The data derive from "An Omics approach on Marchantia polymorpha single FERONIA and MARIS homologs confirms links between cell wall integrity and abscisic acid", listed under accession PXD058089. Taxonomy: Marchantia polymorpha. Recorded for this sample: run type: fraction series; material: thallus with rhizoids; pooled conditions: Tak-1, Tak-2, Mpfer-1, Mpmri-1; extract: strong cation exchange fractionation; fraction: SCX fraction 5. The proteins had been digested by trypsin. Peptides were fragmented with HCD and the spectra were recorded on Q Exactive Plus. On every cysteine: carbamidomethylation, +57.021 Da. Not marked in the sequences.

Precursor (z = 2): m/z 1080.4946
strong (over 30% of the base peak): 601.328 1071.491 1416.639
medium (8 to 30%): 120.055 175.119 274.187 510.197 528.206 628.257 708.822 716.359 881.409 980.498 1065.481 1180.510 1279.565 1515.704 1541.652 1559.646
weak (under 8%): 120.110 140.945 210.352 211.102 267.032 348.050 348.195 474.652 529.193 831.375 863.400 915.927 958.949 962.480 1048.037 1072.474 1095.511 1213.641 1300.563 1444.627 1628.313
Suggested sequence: ENSGSAVVHVDSFDDPTEVR
Estimated confidence: very strong, 99%
PTMs: none
Error: -1.0 ppm
Share of listed intensity explained: 81%
Bond coverage: 11 of 19
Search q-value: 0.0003
Species: Marchantia polymorpha
Neutral mass: 2158.975 Da
Assignments: 175.119 y1, 274.187 y2, 528.206 b6-H2O, 529.193 b6-NH3, 601.328 y5, 628.257 b7-NH3, 708.822 y12^2, 716.359 y6, 831.375 y7, 863.400 b9-H2O, 881.409 b9, 958.949 y18^2, 962.480 b10-H2O, 1065.481 y9, 1071.491 parent-H2O^2, 1095.511 b11, 1180.510 y10, 1279.565 y11, 1416.639 y12, 1444.627 b14, 1515.704 y13, 1541.652 b15-H2O, 1559.646 b15